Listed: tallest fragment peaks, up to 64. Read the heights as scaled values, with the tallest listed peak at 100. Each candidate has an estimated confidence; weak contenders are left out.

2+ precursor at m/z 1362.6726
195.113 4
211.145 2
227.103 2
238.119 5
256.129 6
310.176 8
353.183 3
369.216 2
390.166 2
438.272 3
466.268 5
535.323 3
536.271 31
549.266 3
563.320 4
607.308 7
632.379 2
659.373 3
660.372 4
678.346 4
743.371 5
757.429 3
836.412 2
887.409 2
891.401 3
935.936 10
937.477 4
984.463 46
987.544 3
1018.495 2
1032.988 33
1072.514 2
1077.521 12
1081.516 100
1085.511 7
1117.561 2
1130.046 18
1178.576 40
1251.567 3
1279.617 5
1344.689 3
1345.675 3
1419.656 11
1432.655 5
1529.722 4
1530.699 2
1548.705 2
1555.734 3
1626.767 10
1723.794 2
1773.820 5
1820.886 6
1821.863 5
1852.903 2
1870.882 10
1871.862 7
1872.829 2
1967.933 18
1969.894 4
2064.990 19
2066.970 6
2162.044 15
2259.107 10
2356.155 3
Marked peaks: 1081.516 y22^2+, 984.463 y20^2+, 1178.576 y24^2+, 1032.988 y21^2+, 536.271 y4, 2064.990 y21, 1967.933 y20, 1130.046 y23^2+, 2162.044 y22, 1077.521 y11, 1419.656 y14, 935.936 y19^2+, 1870.882 y19, 2259.107 y23, 310.176 y2, 607.308 y5, 256.129 b3, 466.268 b5, 238.119 b3-18, 1773.820 y18, 195.113 internal PP, 678.346 y6, 563.320 b6, 660.372 b7, 1251.567 y12, 438.272 a5, 535.323 a6, 757.429 b8, 2356.155 y24, 549.266 internal PPPGAE, 1530.699 y15-18, 887.409 y18^2+, 227.103 internal EP, 1548.705 y15, 369.216 b4, 390.166 internal PEY, 1072.514 y22-18^2+, 632.379 a7, 211.145 internal PL, 836.412 y8
First choice: ASPLPPPPPPPGAEPAC[+71.0371]PGSSAAAPEYK
ID confidence: medium, 75%
Precursor neutral mass: 2723.331 Da

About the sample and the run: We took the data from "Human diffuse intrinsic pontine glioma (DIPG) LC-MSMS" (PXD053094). Material from Homo sapiens was analysed. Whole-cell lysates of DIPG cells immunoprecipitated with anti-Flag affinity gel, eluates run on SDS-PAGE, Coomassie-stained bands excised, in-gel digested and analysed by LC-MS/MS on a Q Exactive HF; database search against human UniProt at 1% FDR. Digest: trypsin. Instrument: Q Exactive HF, HCD.